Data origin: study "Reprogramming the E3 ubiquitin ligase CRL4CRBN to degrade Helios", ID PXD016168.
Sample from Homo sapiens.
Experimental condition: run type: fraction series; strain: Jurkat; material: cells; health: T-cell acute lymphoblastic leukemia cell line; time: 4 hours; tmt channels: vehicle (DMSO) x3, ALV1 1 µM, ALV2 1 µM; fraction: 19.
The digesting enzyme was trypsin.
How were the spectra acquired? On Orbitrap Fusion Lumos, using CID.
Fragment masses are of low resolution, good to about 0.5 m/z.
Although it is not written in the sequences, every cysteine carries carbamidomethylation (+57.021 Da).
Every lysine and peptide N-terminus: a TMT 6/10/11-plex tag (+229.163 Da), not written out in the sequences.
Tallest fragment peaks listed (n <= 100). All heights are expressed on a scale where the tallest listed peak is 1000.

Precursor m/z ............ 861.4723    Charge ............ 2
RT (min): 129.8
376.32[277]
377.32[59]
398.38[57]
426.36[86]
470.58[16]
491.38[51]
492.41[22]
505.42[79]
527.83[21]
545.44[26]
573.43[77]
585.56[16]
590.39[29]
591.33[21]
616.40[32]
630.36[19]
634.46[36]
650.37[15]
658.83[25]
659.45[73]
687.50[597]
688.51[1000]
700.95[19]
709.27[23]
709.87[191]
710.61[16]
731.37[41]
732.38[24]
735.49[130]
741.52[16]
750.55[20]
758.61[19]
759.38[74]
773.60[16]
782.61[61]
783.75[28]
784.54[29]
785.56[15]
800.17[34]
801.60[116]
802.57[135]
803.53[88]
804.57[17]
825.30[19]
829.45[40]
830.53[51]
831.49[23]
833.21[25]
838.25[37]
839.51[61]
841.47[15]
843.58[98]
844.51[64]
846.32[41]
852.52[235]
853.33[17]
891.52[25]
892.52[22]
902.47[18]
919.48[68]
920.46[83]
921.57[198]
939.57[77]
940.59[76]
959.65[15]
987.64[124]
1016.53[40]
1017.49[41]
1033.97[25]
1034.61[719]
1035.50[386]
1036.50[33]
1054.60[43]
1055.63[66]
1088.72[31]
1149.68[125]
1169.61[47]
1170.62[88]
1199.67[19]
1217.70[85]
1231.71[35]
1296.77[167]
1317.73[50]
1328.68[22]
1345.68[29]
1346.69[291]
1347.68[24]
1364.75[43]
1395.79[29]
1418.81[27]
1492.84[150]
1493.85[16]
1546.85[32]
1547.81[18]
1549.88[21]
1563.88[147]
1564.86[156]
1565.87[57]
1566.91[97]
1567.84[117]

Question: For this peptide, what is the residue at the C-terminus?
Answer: Lysine, i.e. K.

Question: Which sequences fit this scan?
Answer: PVFDLGETEEK [confident, 99%]

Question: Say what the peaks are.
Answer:
376.32,y1
377.32,y1 isotope
398.38,a2
426.36,b2
505.42,y2
545.44,a3
573.43,b3
616.40,y3-H2O
634.46,y3
688.51,b4
735.49,y4
801.60,b5
830.53,a6
852.52,precursor-H2O^2
921.57,y6
987.64,b7
1034.61,y7
1035.50,y7 isotope
1088.72,b8
1149.68,y8
1199.67,b9-H2O
1217.70,b9
1296.77,y9
1328.68,b10-H2O
1346.69,b10
1347.68,b10 isotope
1395.79,y10

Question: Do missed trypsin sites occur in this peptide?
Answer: There are none.

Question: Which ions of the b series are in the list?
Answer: b2, b3, b4, b5, b7, b8, b9 and b10.

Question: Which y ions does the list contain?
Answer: y1, y2, y3, y4, y6, y7, y8, y9 and y10.

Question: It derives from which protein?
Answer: MAP kinase-activating death domain protein (MADD, Q8WXG6), residues 1145 to 1155.